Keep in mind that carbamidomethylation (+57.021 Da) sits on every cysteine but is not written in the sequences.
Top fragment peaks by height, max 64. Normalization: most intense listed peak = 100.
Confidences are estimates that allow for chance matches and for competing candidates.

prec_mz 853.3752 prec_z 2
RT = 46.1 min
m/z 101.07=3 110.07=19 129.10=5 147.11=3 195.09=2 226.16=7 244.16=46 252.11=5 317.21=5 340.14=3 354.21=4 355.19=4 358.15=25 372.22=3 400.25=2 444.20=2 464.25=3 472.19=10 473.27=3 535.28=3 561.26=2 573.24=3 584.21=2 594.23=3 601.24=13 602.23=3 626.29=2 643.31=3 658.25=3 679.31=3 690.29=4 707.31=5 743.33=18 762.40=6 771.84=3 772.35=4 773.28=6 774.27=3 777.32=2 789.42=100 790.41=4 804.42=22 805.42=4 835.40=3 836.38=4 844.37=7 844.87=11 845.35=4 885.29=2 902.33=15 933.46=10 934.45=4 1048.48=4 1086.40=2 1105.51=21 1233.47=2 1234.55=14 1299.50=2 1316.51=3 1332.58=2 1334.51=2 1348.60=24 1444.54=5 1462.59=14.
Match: YGHNEGDEPSFTQPK
Certainty: 99%
Modified residues: none
Mass error: -1.2 ppm
Explained intensity: 66%
Backbone bonds with an ion: 13 of 14
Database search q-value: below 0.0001
Neutral mass: 1704.736 Da
Labelled peaks: y2 (244.16) | b3 (358.15) | y12 (1348.60) | y7 (804.42) | y10 (1105.51) | Imm-H (110.07) | y13²⁺ (743.33) | b8 (902.33) | y11 (1234.55) | b13 (1462.59) | b5 (601.24) | p-NH3²⁺ (844.87) | y8 (933.46) | b4 (472.19) | p-H2O²⁺ (844.37) | y2-H2O (226.16) | b7 (773.28) | int HN (252.11) | y1-H2O (129.10) | y3-NH3 (355.19) | y3-H2O (354.21) | y14²⁺ 13C (772.35) | y9 (1048.48) | b3-H2O (340.14) | a5 (573.24) | y1 (147.11) | y3 (372.22) | y4 (473.27) | b12-H2O (1316.51) | b6 (658.25) | Imm-Q (101.07) | y14²⁺ (771.84) | b8-NH3 (885.29) | b5-NH3 (584.21) | b11 (1233.47) | b12 (1334.51) | a4 (444.20) | int PSFTQ (561.26) | int GH (195.09) | b10 (1086.40)

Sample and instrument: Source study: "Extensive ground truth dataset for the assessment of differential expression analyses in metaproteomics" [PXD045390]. Protease: trypsin. Mass spectrometer: Orbitrap Exploris 480. Fragmentation method: HCD.